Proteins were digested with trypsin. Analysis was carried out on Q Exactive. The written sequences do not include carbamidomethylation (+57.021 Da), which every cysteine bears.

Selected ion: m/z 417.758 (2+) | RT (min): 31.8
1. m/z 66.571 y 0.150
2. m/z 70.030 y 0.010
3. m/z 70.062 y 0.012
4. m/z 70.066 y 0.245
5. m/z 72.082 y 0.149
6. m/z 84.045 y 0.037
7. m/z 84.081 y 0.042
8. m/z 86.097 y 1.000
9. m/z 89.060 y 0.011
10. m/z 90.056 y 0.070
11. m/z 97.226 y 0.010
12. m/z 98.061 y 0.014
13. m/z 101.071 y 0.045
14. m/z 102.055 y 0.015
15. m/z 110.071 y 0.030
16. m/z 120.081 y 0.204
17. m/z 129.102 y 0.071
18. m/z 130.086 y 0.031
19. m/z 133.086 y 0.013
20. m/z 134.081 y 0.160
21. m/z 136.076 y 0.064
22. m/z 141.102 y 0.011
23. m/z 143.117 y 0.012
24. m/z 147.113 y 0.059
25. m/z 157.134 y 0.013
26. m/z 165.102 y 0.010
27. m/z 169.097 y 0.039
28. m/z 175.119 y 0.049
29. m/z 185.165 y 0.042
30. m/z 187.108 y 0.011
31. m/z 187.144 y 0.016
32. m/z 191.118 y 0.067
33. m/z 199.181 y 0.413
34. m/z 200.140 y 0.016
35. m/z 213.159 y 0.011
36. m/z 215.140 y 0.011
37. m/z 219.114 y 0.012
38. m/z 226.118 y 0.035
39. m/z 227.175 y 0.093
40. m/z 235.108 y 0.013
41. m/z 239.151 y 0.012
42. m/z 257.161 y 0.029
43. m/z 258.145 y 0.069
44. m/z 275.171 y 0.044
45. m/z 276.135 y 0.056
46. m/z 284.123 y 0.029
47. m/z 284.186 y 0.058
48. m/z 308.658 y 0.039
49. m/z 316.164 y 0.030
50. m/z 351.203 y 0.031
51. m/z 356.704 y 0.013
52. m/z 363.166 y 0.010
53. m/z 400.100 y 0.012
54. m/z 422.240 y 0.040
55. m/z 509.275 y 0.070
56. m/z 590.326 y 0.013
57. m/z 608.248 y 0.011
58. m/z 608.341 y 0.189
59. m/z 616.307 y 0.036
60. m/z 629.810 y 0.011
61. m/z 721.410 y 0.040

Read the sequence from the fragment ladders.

In neutral form, the 2+ precursor at m/z 417.758 has a mass of 833.501 Da.

Stepping through the y ions from the C-terminus, beginning from water plus a proton (19.018):
y1 147.113: +128.095 = K
y2 275.171: +128.058 = Q
y3 422.240: +147.069 = F
y4 509.275: +87.035 = S
y5 608.341: +99.066 = V
Difference between MH+ and the last y ion: 226.17 = possibly L/I + L/I

From these steps alone: <gap 226.17>VSFQK.

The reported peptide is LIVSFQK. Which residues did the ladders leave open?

Gap 226.17 -> LI (226.168)
Calculated mass 833.501 Da; observed 833.501 Da.

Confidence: 0.99
Identified fragments: L/I immonium at 86.097, a2 at 199.181, F immonium at 120.081, y5 at 608.341, V immonium at 72.082, b2 at 227.175, y1-H2O at 129.102, y4 at 509.275, y2-NH3 at 258.145, y1 at 147.113, internal FQ at 276.135, Q immonium at 101.071, y2 at 275.171, internal IV-CO at 185.165, K-NH3 immonium at 84.081, y3 at 422.240, internal VS-H2O at 169.097, Q-NH3 immonium at 84.045, y1-NH3 at 130.086, y2-H2O at 257.161, internal SF at 235.108, y5-H2O at 590.326, internal VS at 187.108, internal IV at 213.159, internal SFQ at 363.166